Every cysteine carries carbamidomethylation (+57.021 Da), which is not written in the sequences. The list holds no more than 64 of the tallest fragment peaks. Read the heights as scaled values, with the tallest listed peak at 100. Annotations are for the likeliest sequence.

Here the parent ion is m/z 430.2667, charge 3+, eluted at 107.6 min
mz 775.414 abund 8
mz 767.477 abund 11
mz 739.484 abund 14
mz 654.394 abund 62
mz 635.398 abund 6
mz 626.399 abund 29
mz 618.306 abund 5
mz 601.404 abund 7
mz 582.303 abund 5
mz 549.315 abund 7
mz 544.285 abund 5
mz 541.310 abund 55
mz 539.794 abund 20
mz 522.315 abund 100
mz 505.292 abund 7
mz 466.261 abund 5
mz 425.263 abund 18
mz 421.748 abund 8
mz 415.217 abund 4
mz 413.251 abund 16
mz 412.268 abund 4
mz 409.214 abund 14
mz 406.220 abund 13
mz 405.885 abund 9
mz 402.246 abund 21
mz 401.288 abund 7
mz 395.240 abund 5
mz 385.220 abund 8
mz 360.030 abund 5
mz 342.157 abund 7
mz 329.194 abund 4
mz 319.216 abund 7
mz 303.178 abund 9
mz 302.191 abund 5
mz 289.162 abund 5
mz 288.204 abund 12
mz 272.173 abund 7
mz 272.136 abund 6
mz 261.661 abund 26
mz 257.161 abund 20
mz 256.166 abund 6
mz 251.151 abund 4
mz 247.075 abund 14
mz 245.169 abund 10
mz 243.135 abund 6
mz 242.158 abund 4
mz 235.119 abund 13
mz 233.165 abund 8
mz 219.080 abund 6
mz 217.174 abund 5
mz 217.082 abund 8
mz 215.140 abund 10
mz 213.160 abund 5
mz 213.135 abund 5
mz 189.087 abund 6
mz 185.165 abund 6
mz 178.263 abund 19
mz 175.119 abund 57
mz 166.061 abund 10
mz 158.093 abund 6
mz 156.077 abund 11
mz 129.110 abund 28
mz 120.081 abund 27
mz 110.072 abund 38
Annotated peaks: 175.12: y1 +R, 288.20: y2 +L, 425.26: y3 +H, 213.14: y3++, 522.32: y4 +P, 261.66: y4++, 635.40: y5 +L, 272.14: b2 +RD, 385.22: b3 +L, 541.31: b5 +VG, 654.39: b6 +L, 767.48: b7 +L, 158.09: y1-NH3, 505.29: y4-NH3, 626.40: a6, 739.48: a7, 185.17: LV-CO internal, 213.16: LV internal, 235.12: PH internal, 251.15: HL internal, 110.07: immonium H
Top candidate: RDLVGLLPHLR, 0.99
Bonds covered: 8 of 10

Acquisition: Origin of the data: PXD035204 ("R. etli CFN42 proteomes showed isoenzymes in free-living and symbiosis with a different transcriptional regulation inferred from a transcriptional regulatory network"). Sample source (organism): Rhizobium etli CFN 42. Sample conditions: strain: CFN42; material: free-living cells; setting: free-living culture; time: 6 h growth; medium: minimal medium with ammonium chloride and succinate. Protease: trypsin. Setup: LTQ, HCD.